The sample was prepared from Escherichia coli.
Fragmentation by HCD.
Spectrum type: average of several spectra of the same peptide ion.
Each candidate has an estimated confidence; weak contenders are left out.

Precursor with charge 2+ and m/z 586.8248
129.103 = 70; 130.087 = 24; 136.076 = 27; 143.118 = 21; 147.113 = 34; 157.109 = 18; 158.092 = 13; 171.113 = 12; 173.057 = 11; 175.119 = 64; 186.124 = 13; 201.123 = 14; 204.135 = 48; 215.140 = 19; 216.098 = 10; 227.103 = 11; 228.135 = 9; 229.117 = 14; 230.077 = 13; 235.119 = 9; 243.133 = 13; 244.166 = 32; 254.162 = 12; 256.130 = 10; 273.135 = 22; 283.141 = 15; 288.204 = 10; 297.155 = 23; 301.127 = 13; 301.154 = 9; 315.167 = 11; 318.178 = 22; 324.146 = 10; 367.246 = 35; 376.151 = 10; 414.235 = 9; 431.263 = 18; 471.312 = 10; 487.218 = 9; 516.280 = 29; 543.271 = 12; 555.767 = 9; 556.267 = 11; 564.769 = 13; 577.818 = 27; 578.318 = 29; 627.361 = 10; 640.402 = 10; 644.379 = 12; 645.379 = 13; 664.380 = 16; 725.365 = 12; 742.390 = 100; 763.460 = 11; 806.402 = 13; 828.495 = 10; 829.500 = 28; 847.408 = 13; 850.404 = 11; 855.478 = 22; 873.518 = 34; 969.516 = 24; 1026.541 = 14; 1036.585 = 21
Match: RPIPYDLNGK
Confidence: 0.99
Chemical formula: C53H85N15O15
Matched intensity: 47%
Protein: L(+)-tartrate dehydratase subunit beta (ttdB, P0AC35)
Species: Escherichia coli
Order taken from the database: R1-P2, P4-Y5
Annotation: 129.103 [y(1)-H2O], 130.087 [y(1)-NH3], 136.076 [immonium Y], 147.113 [y(1)], 186.124 [y(2)-H2O], 204.135 [y(2)], 254.162 [b(2)], 301.154 [y(3)-NH3], 318.178 [y(3)], 367.246 [b(3)], 376.151 [internal-PYD], 414.235 [y(4)-NH3], 431.263 [y(4)], 577.818 [precursor-H2O 2+], 578.318 [precursor-NH3 2+], 627.361 [b(5)], 725.365 [b(6)-NH3], 742.390 [b(6)], 806.402 [y(7)], 855.478 [b(7)], 969.516 [b(8)], 1026.541 [b(9)]